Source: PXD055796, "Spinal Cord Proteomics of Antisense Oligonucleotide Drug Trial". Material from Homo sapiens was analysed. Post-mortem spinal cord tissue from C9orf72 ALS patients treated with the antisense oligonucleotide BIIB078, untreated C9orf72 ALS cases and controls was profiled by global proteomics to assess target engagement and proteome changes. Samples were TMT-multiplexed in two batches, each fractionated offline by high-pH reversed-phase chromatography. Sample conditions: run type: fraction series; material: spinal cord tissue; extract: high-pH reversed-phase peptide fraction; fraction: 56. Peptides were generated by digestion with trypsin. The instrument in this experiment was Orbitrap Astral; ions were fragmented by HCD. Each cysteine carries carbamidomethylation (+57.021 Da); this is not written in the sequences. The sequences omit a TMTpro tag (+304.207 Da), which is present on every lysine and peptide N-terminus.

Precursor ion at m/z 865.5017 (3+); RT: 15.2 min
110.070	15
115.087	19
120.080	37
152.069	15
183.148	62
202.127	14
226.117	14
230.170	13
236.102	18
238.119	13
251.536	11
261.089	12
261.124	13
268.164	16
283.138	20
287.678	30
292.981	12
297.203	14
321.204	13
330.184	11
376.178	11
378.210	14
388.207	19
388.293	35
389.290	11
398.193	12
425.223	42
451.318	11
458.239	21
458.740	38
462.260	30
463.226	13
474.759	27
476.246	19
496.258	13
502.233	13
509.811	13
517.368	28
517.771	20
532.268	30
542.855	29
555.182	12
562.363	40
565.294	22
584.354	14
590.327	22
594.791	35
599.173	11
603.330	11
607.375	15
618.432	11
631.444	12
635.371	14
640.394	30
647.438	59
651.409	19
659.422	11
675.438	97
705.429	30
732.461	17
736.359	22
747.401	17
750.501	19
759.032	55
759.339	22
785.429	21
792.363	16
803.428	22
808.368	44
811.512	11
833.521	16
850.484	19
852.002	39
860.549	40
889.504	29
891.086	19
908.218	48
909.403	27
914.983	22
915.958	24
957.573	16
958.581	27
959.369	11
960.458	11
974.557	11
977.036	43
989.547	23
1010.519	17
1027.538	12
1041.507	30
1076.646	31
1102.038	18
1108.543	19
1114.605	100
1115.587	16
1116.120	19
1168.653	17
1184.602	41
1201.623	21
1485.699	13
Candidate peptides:
  GTVLPQGPLLLSPSSLFSALHR [60%]
  none of these [40%]
Observed mass: 2593.483 Da
Assignments: 1114.605 = y10 | 1201.623 = y11 | 675.438 = b4 | 957.573 = b7 | 1184.602 = y11-NH3 | 647.438 = a4 | 110.070 = immonium H | 120.080 = immonium F